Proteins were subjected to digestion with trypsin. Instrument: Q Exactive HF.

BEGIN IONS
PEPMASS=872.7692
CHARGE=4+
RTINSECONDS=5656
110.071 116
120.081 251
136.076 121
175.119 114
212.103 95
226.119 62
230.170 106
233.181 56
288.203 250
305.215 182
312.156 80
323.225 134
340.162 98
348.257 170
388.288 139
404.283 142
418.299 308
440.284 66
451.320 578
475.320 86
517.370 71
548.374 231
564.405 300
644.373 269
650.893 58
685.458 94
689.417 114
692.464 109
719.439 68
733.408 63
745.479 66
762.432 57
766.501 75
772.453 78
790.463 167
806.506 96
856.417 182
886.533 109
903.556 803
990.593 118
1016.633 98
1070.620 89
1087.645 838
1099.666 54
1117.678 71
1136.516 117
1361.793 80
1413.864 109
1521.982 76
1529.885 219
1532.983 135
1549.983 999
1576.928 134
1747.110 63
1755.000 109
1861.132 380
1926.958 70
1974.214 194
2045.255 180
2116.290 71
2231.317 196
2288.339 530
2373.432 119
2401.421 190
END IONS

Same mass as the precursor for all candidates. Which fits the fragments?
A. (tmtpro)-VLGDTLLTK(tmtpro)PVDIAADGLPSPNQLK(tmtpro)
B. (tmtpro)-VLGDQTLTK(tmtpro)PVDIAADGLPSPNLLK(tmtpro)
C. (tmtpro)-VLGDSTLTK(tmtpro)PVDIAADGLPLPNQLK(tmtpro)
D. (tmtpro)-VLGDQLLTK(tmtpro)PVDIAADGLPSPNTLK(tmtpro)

Candidate A. Matched b and y ions: 21 for A, 5 for B, 10 for C and 5 for D.

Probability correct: 0.99
Marked peaks:
m/z 451.32: y1
m/z 564.41: y2
m/z 692.46: y3
m/z 806.51: y4
m/z 990.59: y6
m/z 1087.65: y7
m/z 404.28: b1
m/z 517.37: b2
m/z 689.42: b4
m/z 790.46: b5
m/z 903.56: b6
m/z 1016.63: b7
m/z 1117.68: b8
m/z 1549.98: b9
m/z 1861.13: b12
m/z 1974.21: b13
m/z 2045.26: b14
m/z 2116.29: b15
m/z 2231.32: b16
m/z 2288.34: b17
m/z 2401.42: b18
m/z 886.53: y5-NH3
m/z 1070.62: y7-NH3
m/z 772.45: b5-H2O
m/z 1099.67: b8-H2O
m/z 1521.98: a9
m/z 2373.43: a18
m/z 212.10: int(PN)
m/z 312.16: int(PVD)
m/z 340.16: int(PNQ)
m/z 305.22: intact tag